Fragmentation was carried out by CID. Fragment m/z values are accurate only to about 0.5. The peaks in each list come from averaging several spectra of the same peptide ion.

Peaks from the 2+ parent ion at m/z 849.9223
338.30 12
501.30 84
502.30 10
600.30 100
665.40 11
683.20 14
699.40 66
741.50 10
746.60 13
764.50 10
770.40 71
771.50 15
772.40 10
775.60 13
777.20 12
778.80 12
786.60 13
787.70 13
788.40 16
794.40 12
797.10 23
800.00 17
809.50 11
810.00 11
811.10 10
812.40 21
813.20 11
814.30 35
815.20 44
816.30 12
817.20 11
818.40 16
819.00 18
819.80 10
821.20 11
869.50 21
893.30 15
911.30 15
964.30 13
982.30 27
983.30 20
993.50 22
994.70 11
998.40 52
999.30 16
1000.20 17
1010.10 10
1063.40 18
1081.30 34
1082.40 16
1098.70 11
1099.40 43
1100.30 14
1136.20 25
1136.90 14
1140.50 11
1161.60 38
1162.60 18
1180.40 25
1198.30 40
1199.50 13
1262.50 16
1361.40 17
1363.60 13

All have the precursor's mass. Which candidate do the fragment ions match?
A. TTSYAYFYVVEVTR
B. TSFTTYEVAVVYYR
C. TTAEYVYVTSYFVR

B
Totals of matched b and y ions: 0 for A, 14 for B and 2 for C.

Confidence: 99%
Assignments:
338.30,y2
501.30,y3
502.30,y3 isotope
600.30,y4
683.20,b6-H2O
699.40,y5
770.40,y6
771.50,y6 isotope
812.40,b7-H2O
869.50,y7
911.30,b8-H2O
982.30,b9-H2O
983.30,b9-H2O isotope
998.40,y8
999.30,y8 isotope
1099.40,b10
1100.30,b10 isotope
1161.60,y9
1162.60,y9 isotope
1262.50,y10
1363.60,y11